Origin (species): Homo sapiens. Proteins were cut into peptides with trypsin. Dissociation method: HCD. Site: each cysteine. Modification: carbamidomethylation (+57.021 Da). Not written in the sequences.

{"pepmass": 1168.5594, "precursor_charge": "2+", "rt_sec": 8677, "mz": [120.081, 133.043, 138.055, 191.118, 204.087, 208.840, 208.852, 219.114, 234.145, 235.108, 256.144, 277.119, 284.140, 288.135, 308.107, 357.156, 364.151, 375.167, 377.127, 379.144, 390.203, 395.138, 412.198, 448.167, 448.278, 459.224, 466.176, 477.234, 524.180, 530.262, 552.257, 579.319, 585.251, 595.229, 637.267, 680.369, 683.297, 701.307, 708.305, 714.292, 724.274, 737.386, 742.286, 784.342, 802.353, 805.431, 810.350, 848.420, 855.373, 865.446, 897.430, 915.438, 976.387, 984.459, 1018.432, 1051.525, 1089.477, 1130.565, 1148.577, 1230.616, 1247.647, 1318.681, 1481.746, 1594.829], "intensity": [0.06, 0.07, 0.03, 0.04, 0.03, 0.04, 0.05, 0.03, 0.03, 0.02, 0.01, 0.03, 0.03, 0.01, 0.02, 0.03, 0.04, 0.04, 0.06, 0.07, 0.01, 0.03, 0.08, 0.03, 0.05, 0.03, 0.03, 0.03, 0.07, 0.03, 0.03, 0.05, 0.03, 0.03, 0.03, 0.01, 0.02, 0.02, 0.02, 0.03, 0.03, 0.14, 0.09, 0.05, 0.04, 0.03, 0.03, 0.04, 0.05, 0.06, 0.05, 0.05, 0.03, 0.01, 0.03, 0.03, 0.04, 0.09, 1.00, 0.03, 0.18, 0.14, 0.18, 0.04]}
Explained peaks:
| m/z | ion |
|---|---|
| 234.15 | y_2 |
| 448.28 | y_4 |
| 579.32 | y_5 |
| 680.37 | y_6 |
| 737.39 | y_7 |
| 865.45 | y_8 |
| 1051.53 | y_9 |
| 1148.58 | y_10 |
| 1247.65 | y_11 |
| 1318.68 | y_12 |
| 1481.75 | y_13 |
| 1594.83 | y_14 |
| 219.11 | b_2 |
| 379.14 | b_3 |
| 466.18 | b_4 |
| 742.29 | b_6 |
| 855.37 | b_7 |
| 1018.43 | b_8 |
| 1089.48 | b_9 |
| 848.42 | y_8-NH3 |
| 1130.57 | y_10-H2O |
| 1230.62 | y_11-NH3 |
| 448.17 | b_4-H2O |
| 595.23 | b_5-H2O |
| 724.27 | b_6-H2O |
| 191.12 | a_2 |
| 714.29 | a_6 |
| 235.11 | internal SF |
| 256.14 | internal PW-CO |
| 277.12 | internal FQ(deam) |
| 284.14 | internal PW |
| 308.11 | internal FC |
| 364.15 | internal SFQ(deam) |
| 377.13 | internal FCS-H2O |
| 390.20 | internal FQ(deam)I |
| 395.14 | internal FCS |
| 412.20 | internal PWQ |
| 477.23 | internal SFQ(deam)I |
| 524.18 | internal CSFQ(deam) |
| 701.31 | internal PWQGTM |
| 120.08 | immonium F |
| 133.04 | immonium C(cam) |
Suggested sequence: AFCSFQ(deam)IYAVPWQGTMTLSK
Assignment confidence: confident, 99%
Close rivals: none
PTMs: deamidation on Q6
Molecular formula: C108H158N24O30S2
Calculated monoisotopic mass: 2335.1017 Da
Matched intensity: 82%
Residues the ladder does not order: A1-F2, F5-Q6, T17-L18, S19-K20